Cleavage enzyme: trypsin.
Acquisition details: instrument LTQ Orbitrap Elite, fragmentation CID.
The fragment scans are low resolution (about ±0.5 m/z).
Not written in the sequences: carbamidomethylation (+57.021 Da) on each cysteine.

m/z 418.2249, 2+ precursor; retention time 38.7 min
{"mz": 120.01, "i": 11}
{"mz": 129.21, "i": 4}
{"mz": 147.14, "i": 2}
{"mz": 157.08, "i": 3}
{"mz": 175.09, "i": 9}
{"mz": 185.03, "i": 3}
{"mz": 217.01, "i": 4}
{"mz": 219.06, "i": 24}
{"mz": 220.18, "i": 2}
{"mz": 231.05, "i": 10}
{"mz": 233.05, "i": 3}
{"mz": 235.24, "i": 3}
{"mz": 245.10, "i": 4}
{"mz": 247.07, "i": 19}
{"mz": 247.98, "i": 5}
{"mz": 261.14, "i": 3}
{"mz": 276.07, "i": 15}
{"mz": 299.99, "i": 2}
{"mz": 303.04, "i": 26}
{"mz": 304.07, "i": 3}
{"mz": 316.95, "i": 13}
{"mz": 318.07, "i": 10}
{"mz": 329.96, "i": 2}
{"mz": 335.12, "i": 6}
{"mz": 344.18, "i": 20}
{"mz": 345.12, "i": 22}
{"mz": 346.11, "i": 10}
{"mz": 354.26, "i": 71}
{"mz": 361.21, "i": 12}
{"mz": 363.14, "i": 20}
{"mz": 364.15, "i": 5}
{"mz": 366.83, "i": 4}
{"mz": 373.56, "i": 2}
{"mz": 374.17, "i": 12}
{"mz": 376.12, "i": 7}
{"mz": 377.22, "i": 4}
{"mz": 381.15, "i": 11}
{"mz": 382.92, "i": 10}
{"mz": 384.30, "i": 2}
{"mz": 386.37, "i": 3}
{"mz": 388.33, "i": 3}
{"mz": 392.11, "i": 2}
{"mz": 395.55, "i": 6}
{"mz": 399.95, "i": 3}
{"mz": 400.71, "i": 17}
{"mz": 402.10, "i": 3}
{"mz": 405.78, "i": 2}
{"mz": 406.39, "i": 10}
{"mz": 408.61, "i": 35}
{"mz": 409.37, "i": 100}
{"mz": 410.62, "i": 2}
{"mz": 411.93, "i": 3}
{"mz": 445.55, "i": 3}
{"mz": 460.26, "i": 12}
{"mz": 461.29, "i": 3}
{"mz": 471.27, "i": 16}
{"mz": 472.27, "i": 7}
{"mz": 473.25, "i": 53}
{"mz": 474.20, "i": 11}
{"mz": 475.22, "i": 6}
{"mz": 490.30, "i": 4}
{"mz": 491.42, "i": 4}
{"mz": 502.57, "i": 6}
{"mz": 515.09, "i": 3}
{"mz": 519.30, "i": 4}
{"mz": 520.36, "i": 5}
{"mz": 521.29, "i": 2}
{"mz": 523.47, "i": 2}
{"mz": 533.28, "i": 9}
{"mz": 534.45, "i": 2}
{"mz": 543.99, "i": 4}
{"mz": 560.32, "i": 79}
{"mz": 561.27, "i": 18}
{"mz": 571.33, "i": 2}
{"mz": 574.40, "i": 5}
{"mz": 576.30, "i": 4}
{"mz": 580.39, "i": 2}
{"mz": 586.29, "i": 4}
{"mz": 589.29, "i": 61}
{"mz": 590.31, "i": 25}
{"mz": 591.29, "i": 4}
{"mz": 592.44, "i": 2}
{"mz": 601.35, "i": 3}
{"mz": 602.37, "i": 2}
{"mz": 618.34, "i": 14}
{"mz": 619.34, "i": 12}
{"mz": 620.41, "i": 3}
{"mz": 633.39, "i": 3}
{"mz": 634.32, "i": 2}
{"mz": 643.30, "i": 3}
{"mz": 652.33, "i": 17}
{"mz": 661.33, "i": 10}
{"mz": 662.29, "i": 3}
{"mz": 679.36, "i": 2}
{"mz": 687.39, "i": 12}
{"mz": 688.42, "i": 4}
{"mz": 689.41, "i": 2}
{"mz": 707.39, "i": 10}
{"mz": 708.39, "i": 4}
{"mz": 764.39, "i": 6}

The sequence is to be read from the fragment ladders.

With m/z 418.2249 and charge 2+, the precursor has a neutral mass of 834.435 Da.

Stepping through the y ions from the C-terminus, beginning from water plus a proton (19.018):
y1 175.09: +156.07 = R
y2 303.04: +127.95 = K/Q
y4 473.25: +170.21 = a gap that could be A + V, or G + L/I
y5 560.32: +87.07 = S
y6 707.39: +147.07 = F
y7 764.39: +57.00 = G
Last y ion to whole peptide (MH+): 71.05 = A

Stepping through the b ions from the N-terminus, beginning from a proton (1.007):
b(n) 276.07: +275.06 = a gap that could be C(+57.02) + D, or F + K/Q, or K/Q + M(+15.99)
b(n) 363.14: +87.07 = S
b(n) 533.28: +170.14 = a gap that could be A + V, or G + L/I
b(n) 661.33: +128.05 = K/Q
Subtracting water and the last b ion from MH+: 156.10 = R

These steps get as far as AGFS[gap 170.14](K/Q)R, leaving the gaps open.

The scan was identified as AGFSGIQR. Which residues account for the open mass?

170.14: GI, 170.106 by calculation
Peptide mass: 834.435 Da (calculated).

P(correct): 0.99
Peak assignments:
ion	m/z
F immonium	120.01
y1-H2O	157.08
y1	175.09
b3	276.07
y2	303.04
b4-H2O	345.12
y6^2	354.26
b4	363.14
b4 iso1	364.15
y7^2	382.92
prec-H2O^2	409.37
y4	473.25
y4 iso1	474.20
b6	533.28
b6 iso1	534.45
y5	560.32
y5 iso1	561.27
b7-H2O	643.30
b7	661.33
b7 iso1	662.29
y6	707.39
y6 iso1	708.39
y7	764.39